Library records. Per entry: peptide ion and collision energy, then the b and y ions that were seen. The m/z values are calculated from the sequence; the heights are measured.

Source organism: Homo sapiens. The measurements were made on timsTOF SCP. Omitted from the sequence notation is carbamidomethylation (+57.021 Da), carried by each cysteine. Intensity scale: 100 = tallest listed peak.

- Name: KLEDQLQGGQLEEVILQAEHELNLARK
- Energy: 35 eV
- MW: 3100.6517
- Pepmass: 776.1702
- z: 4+
#MZ,Intensity,assignment
371.229,40,b3
374.251,32,y3
428.232,69,b7(2+)
456.743,72,b8(2+)
485.254,52,b9(2+)
486.256,55,b4
490.785,54,y8(2+)
549.283,100,b10(2+)
555.307,40,y9(2+)
590.825,46,y10(2+)
605.825,80,b11(2+)
614.314,84,b5
654.855,34,y11(2+)
670.346,75,b12(2+)
711.397,68,y12(2+)
727.398,55,b6
734.868,51,b13(2+)
767.939,85,y13(2+)
784.402,76,b14(2+)
817.473,88,y14(2+)
840.944,32,b15(2+)
843.505,31,y7
855.457,25,b7
881.994,36,y15(2+)
912.479,8,b8
946.515,55,y16(2+)
969.500,33,b9
980.564,28,y8
1003.057,48,y17(2+)
1067.087,25,y18(2+)
1095.598,35,y19(2+)
1097.559,87,b10
1109.606,27,y9
1124.108,43,y20(2+)
1180.643,24,y10
1194.606,31,b21(2+)
1210.643,30,b11
1468.728,17,b13
1567.796,28,b14
$$$$

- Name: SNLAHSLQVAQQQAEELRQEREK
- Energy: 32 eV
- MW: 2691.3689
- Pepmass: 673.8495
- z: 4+
#MZ,Intensity,assignment
426.222,100,b8(2+)
475.756,70,b9(2+)
479.775,62,y7(2+)
511.275,81,b10(2+)
523.262,64,b5
544.296,70,y8(2+)
575.304,61,b11(2+)
608.818,68,y9(2+)
610.294,73,b6
639.333,32,b12(2+)
644.336,36,y10(2+)
708.365,47,y11(2+)
723.378,46,b7
772.395,57,y12(2+)
803.403,34,b15(2+)
836.424,40,y13(2+)
851.437,51,b8
871.943,60,y14(2+)
921.477,75,y15(2+)
950.505,32,b9
1021.543,32,b10
1087.585,49,y8
$$$$

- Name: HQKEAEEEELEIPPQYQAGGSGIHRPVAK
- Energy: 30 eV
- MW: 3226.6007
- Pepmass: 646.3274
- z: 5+
#MZ,Intensity,assignment
218.150,47,y2
439.272,21,y8(2+)
539.809,38,y11(2+)
555.739,87,b9(2+)
570.372,38,y5
575.328,46,y12(2+)
612.281,41,b10(2+)
639.357,30,y13(2+)
676.802,59,b11(2+)
707.431,20,y6
720.889,26,y14(2+)
723.342,9,b6
733.344,71,b12(2+)
784.918,4,y15(2+)
833.445,100,y16(2+)
881.971,56,y17(2+)
1021.590,6,y10
1223.554,23,b10
1352.596,41,b11
1440.771,29,y14
$$$$

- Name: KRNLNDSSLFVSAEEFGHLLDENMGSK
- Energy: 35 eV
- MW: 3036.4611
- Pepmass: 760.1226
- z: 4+
#MZ,Intensity,assignment
414.720,43,b7(2+)
458.236,100,b8(2+)
514.778,69,b9(2+)
588.312,88,b10(2+)
626.373,23,b5
637.846,81,b11(2+)
665.292,54,y6
681.362,40,b12(2+)
716.881,75,b13(2+)
738.843,77,y13(2+)
803.364,80,y14(2+)
845.923,42,b15(2+)
882.399,19,y16(2+)
915.464,53,b8
931.933,30,y17(2+)
1028.548,60,b9
1200.568,54,y11
$$$$